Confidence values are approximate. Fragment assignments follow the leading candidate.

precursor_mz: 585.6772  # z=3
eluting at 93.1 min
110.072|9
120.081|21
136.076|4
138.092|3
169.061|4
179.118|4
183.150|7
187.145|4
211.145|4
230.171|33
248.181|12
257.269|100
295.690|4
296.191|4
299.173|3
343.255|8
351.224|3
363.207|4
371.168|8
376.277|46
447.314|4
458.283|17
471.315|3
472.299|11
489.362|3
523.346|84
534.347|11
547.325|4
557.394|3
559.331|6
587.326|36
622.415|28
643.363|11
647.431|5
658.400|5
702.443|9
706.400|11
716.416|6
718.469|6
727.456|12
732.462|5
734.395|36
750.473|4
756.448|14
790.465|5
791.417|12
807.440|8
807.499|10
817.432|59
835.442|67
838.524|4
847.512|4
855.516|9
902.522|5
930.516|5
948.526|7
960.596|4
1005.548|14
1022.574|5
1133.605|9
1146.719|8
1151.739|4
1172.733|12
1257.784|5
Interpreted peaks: 376.277 is y_1; 523.346 is y_2; 622.415 is y_3; 750.473 is y_4; 807.499 is y_5; 343.255 is b_1; 458.283 is b_2; 587.326 is b_3; 734.395 is b_4; 835.442 is b_5; 948.526 is b_6; 1005.548 is b_7; 1133.605 is b_8; 732.462 is y_4-18; 790.465 is y_5-17; 817.432 is b_5-18; 930.516 is b_6-18; 559.331 is a_3; 706.400 is a_4; 299.173 is internal IGQ; 120.081 is Imm-F; 230.171 is cleaved tag
Best match: (tmt)-LDEFTIGQVFK(tmt)
Posterior probability: 99%
PTMs: a TMT 6/10/11-plex tag on the N-terminus and a TMT 6/10/11-plex tag on K11
Formula: C77[13C]8H133N15[15N]2O22
Theoretical neutral mass: 1754.0020 Da
Error: +4.4 ppm
Bonds covered: 10 of 10
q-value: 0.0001
Source protein: Uncharacterized protein YdeM (ydeM, P96670)
Location: 3-13
Order taken from the database: none

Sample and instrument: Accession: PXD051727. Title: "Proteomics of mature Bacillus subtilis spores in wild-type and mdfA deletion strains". The sample is from Bacillus subtilis PY79. The sample: strain: PY79; material: mature spores; extract: high pH reversed-phase peptide fraction; fraction: 6. Digested with trypsin. Instrument of acquisition: Orbitrap Fusion.